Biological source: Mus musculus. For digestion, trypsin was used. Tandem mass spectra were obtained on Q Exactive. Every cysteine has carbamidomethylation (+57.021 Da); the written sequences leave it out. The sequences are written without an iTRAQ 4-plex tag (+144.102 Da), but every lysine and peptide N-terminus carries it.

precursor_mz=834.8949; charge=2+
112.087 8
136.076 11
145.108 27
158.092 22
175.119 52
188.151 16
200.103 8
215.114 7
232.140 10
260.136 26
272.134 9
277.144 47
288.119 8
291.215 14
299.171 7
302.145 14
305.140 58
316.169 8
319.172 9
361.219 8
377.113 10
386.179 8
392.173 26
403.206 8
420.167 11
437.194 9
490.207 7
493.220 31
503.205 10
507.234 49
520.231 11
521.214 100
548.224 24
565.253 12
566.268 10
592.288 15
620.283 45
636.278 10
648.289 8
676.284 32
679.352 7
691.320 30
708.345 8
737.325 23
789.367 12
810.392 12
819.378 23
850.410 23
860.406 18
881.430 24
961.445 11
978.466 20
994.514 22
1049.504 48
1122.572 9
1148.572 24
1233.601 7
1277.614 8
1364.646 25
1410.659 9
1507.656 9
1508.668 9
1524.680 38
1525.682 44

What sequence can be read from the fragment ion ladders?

Converting the precursor at m/z 834.8949 (2+) to neutral mass gives 1667.775 Da.

Reading the y ions from the C-terminus, with water plus a proton (19.018) as the start:
y1 175.119: +156.101 = R
y2 232.140: +57.021 = G
y3 319.172: +87.032 = S
y5 507.234: +188.062 = a gap consistent with G + M, or S + T
y6 636.278: +129.044 = E
y7 737.325: +101.047 = T
y8 850.410: +113.085 = L/I
y9 978.466: +128.056 = Q
y10 1049.504: +71.038 = A
y11 1148.572: +99.068 = V
y12 1277.614: +129.042 = E
y13 1364.646: +87.032 = S
Spacing between the final y ion and MH+: 304.14 = C(+57.02) with the terminal +144.10

b-ion ladder, read starting at the N-terminus, from a single proton (1.007):
b1 305.140: +304.133 = C(+57.02) with the terminal +144.10
b2 392.173: +87.033 = S
b3 521.214: +129.041 = E
b4 620.283: +99.069 = V
b5 691.320: +71.037 = A
b6 819.378: +128.058 = Q

Partial sequence: CSEVAQLTE<gap 188.062>SGR. Each L may be isoleucine.

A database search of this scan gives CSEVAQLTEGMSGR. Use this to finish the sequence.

GM accounts for the 188.062 gap (calc. 188.062).
Peptide mass: 1667.773 Da (calculated).

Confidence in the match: 99%
Annotated peaks: b3 (521.21); b1 (305.14); y1 (175.12); y5 (507.23); y10 (1049.50); a1 (277.14); b4 (620.28); a3 (493.22); b5 (691.32); cleaved tag (145.11); b2 (392.17); y13 (1364.65); y11 (1148.57); b6 (819.38); y8 (850.41); y7 (737.33); y1-NH3 (158.09); y9 (978.47); a4 (592.29); y3-NH3 (302.15); y9-NH3 (961.45); y6 (636.28); y2 (232.14); b3-H2O (503.21); y3 (319.17); imm. R-NH3 (112.09); int. TEG (288.12); y12 (1277.61); int. AQ (200.10); y5-NH3 (490.21); y2-NH3 (215.11); int. VAQ (299.17)